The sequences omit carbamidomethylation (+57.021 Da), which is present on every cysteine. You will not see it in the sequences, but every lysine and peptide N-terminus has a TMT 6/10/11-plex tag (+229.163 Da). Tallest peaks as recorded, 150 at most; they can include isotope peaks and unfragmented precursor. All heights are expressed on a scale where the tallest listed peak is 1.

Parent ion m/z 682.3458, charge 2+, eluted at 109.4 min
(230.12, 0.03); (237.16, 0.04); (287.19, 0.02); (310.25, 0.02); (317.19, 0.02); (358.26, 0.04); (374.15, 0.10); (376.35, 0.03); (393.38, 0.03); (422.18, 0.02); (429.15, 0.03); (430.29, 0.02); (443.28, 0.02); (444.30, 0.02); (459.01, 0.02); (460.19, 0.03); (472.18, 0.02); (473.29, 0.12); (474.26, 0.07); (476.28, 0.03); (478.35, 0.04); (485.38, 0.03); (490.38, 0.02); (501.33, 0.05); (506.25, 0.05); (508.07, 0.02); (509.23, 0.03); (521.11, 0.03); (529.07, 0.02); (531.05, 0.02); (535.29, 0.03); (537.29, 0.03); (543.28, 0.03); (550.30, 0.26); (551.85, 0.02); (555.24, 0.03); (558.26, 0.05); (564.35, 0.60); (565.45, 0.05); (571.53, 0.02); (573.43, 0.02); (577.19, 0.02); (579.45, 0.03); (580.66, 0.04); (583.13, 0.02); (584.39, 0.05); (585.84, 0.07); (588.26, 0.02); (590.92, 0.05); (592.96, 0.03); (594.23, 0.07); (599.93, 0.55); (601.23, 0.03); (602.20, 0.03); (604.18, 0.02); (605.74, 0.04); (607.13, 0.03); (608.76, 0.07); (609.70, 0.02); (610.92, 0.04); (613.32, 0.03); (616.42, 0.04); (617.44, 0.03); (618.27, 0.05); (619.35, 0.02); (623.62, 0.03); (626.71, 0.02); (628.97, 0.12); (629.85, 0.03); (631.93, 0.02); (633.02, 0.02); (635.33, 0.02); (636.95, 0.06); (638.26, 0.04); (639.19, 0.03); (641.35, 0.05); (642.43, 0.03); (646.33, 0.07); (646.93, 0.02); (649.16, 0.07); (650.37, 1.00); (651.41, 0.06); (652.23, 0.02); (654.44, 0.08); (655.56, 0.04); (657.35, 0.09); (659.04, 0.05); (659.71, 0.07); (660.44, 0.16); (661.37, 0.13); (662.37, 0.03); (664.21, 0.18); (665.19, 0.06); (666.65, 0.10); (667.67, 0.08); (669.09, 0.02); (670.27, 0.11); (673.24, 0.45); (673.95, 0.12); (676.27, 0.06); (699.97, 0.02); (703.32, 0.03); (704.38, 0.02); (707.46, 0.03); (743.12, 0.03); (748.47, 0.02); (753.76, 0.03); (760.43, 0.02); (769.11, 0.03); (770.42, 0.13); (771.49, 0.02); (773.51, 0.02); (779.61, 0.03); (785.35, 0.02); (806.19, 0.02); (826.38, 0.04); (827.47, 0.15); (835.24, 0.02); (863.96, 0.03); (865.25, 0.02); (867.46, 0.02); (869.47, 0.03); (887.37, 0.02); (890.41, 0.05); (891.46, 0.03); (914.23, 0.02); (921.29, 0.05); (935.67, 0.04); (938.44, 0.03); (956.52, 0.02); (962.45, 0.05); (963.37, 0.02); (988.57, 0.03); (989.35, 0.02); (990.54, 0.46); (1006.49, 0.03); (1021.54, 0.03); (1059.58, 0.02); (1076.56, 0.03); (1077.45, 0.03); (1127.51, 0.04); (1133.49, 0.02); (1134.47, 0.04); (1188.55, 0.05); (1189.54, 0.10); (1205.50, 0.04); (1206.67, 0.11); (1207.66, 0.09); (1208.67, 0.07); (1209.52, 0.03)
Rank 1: QAEVLGYHAM(+15.99) (confidence 0.99)
Formula: C57[13C]4H95N14[15N]O18S
Theoretical neutral mass: 1362.6805 Da
Intensity explained: 30%
Backbone bonds with an ion: 8 of 9
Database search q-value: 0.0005
Protein: Glycerate kinase (Glyctk, Q0VGK3)
Organism: Rattus norvegicus
Stretches of unproven order: A2-E3
Annotation: y2+ = 237.16, b1+ = 358.26, y3+ = 374.15, y4+ = 537.29, b3+ = 558.26, b8++ = 564.35, y5+ = 594.23, b9++ = 599.93, b4+ = 657.35, precursor-H2O++ = 673.24, b5+ = 770.42, b5+ iso1 = 771.49, b6+ = 827.47, b7+ = 990.54, y9+ = 1006.49, b8+ = 1127.51

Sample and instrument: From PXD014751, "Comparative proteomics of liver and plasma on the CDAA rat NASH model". The biological material was derived from Rattus norvegicus. Experimental condition: strain: Han Wistar (RjHan:WI); time: 12 weeks on diet; diet: CDAA and CSAA animals mixed in one TMT plex. The protein sample was treated with trypsin for digestion. Acquisition: CID on Orbitrap Fusion Lumos. The fragment scans are low resolution (about ±0.5 m/z).